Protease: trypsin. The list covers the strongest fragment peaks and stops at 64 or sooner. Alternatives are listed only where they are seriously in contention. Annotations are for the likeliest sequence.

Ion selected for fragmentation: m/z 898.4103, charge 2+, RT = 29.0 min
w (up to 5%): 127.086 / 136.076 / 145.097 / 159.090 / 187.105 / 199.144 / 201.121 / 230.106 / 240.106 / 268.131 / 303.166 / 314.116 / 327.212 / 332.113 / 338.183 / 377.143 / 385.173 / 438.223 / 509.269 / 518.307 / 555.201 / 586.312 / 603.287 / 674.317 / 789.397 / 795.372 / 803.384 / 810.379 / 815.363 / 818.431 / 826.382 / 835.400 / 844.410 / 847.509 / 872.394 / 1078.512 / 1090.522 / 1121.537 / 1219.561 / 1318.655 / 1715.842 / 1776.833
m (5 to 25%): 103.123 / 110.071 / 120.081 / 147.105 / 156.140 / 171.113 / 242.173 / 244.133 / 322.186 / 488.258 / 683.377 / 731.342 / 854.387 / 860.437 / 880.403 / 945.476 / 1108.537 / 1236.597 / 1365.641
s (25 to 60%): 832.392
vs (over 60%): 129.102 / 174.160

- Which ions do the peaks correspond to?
  488.258 y4, 603.287 y5, 674.317 y6, 731.342 y7, 832.392 y8, 945.476 y9, 1108.537 y10, 1236.597 y11, 1365.641 y12, 332.113 b3, 815.363 y8-NH3, 1090.522 y10-H2O, 1219.561 y11-NH3, 136.076 imm Y

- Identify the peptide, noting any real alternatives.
  * ESDVEQYITGADQQGR (confident)

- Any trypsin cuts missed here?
  No, none.